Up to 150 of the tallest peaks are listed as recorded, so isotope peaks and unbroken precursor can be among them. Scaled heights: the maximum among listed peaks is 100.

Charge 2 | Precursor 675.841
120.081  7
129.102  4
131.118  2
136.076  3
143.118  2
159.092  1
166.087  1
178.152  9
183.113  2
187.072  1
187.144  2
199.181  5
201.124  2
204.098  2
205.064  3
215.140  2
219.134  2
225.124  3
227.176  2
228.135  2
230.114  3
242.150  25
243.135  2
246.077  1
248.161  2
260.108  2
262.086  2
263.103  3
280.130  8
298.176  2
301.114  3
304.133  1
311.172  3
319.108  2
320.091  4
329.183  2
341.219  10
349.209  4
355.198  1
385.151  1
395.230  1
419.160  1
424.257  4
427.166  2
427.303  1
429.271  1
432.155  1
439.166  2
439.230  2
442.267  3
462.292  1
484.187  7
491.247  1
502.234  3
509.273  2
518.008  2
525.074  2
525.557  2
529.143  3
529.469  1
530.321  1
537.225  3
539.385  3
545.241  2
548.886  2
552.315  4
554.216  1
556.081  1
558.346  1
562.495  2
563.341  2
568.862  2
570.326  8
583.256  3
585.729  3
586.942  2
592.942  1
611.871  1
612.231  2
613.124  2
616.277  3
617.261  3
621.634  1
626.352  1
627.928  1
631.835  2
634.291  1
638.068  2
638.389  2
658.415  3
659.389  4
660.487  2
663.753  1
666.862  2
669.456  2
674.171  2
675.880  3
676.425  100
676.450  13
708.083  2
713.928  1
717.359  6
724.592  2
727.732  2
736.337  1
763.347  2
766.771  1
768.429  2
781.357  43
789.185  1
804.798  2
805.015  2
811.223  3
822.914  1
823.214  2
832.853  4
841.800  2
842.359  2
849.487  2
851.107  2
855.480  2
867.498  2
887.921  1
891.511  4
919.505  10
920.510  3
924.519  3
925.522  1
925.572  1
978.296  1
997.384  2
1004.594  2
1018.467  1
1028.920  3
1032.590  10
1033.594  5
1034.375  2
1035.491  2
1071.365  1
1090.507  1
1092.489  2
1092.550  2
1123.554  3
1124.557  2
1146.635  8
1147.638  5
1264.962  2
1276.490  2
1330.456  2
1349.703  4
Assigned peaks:
- y1 +F, 166.087
- y2 +N, 280.130
- y3 +M(ox), 427.166
- y4 +G, 484.187
- y5 +V, 583.256
- y7 +PT, 781.357
- b2 +LQ, 242.150
- b3 +V, 341.219
- b4 +T, 442.267
- b5 +Q, 570.326
- b7 +PT, 768.429
- b8 +V, 867.498
- b9 +G, 924.519
- y2-NH3, 263.103
- y7-CH4SO, 717.359
- y7-H2O, 763.347
- b2-NH3, 225.124
- b4-H2O, 424.257
- b5-H2O, 552.315
- b8-H2O, 849.487
- internal PTV, 298.176
- internal VGM(ox), 304.133
- internal QVT-H2O, 311.172
- internal GM(ox)N, 319.108
- internal QVT, 329.183
- internal PTVG, 355.198
- internal PTVGM(ox), 502.234
- internal PTVGM(ox)N, 616.277
- F immonium, 120.081
- b9+i, 925.522
Sequence: LQVTQPTVGM(ox)NF 0.99
PTMs: oxidation on M10
Molecular formula: C59H95N15O19S
Bond coverage: 9 of 11
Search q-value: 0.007

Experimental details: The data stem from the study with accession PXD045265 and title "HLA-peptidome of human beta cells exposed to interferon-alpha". Derived from Homo sapiens. Experimental condition: strain: ECN90 beta-cell line; material: pancreatic beta cells; treatment: interferon-alpha; fraction: odd HPLC fractions pool. These are peptides measured without any protease digest. Instrument used: Q Exactive HF.